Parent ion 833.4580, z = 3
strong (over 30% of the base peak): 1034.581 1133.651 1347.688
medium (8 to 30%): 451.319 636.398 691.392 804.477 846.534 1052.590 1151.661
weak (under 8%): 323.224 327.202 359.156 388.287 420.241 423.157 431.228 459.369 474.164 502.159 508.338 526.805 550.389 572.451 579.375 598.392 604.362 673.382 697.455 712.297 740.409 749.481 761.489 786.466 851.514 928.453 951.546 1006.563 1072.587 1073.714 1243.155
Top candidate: [TMTpro]-DALSLFTVPEDC[Carbamidomethyl]PIGQK[TMTpro]
Chance of being right: 90%
Molecular formula: C99[13C]14H182N22[15N]4O34S; Explained intensity: 84%; Species: Homo sapiens; Precursor neutral mass: 2497.352 Da
Peak annotations: [(420.241, "b1"), (451.319, "y1"), (502.159, "internal PEDC[Carbamidomethyl]"), (579.375, "y2"), (604.362, "b3"), (636.398, "y3"), (673.382, "b4-H2O"), (691.392, "b4"), (712.297, "internal PEDC[Carbamidomethyl]PI"), (749.481, "y4"), (786.466, "b5-H2O"), (804.477, "b5"), (846.534, "y5"), (951.546, "b6"), (1006.563, "y6"), (1034.581, "b7-H2O"), (1052.590, "b7"), (1133.651, "b8-H2O"), (1151.661, "b8"), (1347.688, "y9")]

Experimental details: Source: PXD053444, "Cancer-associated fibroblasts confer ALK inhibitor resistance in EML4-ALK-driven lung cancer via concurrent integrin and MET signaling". Origin (species): Homo sapiens. Conditions of this sample: run type: fraction series; extract: whole proteome (no phospho-enrichment); tmt channels: vehicle (DMSO) or ALK inhibitor (AL1), monoculture or coculture with fibroblasts, 4 replicates each; fraction: 17. Proteolytic enzyme: trypsin. The instrument used was Q Exactive.